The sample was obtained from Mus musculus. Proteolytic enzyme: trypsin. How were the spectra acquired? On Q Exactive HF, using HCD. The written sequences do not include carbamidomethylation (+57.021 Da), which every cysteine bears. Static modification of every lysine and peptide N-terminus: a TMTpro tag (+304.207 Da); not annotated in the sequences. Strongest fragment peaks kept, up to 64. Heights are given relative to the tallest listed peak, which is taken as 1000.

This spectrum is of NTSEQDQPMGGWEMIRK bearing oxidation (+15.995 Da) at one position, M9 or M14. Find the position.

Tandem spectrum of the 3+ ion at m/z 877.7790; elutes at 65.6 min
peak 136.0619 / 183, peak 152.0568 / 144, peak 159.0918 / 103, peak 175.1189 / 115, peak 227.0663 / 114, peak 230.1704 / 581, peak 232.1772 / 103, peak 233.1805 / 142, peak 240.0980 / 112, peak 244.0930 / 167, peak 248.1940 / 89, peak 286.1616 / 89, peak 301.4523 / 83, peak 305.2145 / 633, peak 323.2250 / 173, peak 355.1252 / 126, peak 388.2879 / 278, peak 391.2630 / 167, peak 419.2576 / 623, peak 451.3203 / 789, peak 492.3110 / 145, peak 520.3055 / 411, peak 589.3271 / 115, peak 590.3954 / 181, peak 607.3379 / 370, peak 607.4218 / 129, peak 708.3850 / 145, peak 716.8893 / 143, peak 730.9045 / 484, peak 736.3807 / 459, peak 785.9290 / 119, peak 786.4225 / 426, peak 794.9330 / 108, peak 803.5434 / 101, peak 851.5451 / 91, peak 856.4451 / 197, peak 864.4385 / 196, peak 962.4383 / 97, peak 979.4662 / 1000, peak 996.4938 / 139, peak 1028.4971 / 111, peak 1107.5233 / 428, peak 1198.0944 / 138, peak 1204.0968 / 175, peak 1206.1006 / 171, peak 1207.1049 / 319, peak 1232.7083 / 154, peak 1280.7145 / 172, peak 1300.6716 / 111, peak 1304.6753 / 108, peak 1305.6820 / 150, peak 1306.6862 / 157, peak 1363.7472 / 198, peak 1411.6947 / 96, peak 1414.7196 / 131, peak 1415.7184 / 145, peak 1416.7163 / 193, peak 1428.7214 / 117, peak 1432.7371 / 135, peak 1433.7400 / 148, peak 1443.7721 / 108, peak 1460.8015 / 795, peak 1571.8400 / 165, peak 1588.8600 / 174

On the basis of y4 at 851.5451 and y8 at 1280.7145, the site that fits is M9, not M14. The modification resides on M9; written in full, NTSEQDQPM[Oxidation]GGWEMIRK.

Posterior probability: 0.99
Peaks accounted for: [(159.09, "imm(W)"), (305.21, "cleaved tag"), (391.26, "a1"), (419.26, "b1"), (451.32, "y1"), (492.31, "a2"), (520.31, "b2"), (589.33, "b3-H2O"), (590.40, "y2-NH3"), (607.34, "b3"), (607.42, "y2"), (708.39, "a4"), (736.38, "b4"), (851.55, "y4"), (856.45, "p-CH4SO^3+"), (864.44, "b5"), (962.44, "b6-NH3"), (979.47, "b6"), (1107.52, "b7"), (1280.71, "y8"), (1363.75, "y9-CH4SO"), (1460.80, "y10-CH4SO"), (1588.86, "y11-CH4SO")]